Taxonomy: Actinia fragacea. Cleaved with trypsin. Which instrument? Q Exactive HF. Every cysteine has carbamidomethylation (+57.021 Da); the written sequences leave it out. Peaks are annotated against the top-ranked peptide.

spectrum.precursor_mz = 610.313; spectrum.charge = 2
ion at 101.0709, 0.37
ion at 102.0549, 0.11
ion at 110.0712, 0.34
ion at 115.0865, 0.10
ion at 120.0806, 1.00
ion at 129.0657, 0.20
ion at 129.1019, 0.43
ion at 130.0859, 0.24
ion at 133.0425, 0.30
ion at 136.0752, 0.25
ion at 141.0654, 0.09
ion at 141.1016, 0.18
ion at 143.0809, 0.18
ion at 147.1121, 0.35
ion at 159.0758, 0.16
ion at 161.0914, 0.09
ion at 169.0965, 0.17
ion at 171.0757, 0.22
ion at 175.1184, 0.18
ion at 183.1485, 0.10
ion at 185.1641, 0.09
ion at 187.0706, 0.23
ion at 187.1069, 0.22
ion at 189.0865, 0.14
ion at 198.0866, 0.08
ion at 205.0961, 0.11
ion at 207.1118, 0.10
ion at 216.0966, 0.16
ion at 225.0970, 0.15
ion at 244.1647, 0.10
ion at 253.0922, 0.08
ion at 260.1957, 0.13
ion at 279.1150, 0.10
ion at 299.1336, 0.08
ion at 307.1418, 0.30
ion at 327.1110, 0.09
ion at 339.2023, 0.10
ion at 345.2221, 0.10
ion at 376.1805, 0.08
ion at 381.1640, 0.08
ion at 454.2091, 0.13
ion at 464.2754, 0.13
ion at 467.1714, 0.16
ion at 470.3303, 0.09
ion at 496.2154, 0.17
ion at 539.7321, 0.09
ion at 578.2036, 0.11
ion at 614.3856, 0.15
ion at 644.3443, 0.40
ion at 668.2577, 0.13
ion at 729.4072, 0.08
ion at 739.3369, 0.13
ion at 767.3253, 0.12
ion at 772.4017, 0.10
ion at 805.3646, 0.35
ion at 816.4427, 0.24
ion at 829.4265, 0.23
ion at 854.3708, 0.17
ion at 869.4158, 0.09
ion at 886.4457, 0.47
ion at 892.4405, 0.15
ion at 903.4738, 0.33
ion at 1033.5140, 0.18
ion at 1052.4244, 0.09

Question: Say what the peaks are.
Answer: 147.1121 -> y1+, 260.1957 -> y2+, 470.3303 -> y4+, 614.3856 -> y6+, 729.4072 -> y7+, 816.4427 -> y8+, 903.4738 -> y9+, 129.0657 -> b2+, 216.0966 -> b3+, 129.1019 -> y1-H2O+, 130.0859 -> y1-NH3+, 886.4457 -> y9-NH3+, 198.0866 -> b3-H2O+, 299.1336 -> b4-H2O+, 101.0709 -> a2+

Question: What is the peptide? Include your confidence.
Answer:
* GASTSSDSGPILK (prob. 99%)

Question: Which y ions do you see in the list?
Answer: y1, y2, y4, y6, y7, y8 and y9.

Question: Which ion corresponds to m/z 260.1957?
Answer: The ion observed at m/z 260.1957 is y2+. It represents the last 2 residues (LK), charge 1+.

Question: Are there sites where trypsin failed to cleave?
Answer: It has none.